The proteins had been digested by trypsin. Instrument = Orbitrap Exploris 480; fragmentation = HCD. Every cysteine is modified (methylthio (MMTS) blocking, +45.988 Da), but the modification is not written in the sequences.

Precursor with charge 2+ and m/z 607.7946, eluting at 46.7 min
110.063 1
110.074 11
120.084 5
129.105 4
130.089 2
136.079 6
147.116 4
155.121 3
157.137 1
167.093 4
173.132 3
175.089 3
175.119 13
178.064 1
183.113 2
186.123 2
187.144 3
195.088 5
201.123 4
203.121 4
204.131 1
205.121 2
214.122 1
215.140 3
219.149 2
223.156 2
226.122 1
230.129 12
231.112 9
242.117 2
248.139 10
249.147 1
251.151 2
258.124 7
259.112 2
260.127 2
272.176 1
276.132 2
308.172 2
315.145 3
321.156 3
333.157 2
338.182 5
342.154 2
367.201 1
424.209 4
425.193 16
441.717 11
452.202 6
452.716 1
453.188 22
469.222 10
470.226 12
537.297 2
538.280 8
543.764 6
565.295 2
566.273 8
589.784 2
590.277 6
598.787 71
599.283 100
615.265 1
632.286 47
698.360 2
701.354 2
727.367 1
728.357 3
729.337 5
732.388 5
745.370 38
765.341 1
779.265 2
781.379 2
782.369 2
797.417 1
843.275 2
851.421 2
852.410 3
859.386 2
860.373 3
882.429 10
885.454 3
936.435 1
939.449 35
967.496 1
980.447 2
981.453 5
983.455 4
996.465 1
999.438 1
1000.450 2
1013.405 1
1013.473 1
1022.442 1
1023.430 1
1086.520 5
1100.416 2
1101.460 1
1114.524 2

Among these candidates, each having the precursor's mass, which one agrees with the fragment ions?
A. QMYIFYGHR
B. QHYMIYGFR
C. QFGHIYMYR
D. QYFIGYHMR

(C)
The counts of b and y ions that match are 3 for A, 3 for B, 13 for C and 3 for D.

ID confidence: firm
Annotated peaks:
mz,ion
167.093,internal GH-CO
175.119,y1
195.088,internal GH
223.156,internal HI-CO
248.139,a2
251.151,internal HI
258.124,b2-H2O
276.132,b2
308.172,internal GHI
315.145,b3-H2O
321.156,y2-NH3
333.157,b3
338.182,y2
342.154,internal FGH
441.717,y6²⁺
452.202,b4-H2O
453.188,b4-NH3
469.222,y3
470.226,y7²⁺
543.764,y8²⁺
566.273,b5-NH3
598.787,precursor-H2O²⁺
599.283,precursor-NH3²⁺
615.265,y4-NH3
632.286,y4
728.357,b6-H2O
729.337,b6-NH3
745.370,y5
859.386,b7-H2O
860.373,b7-NH3
882.429,y6
939.449,y7
1023.430,b8-NH3
1086.520,y8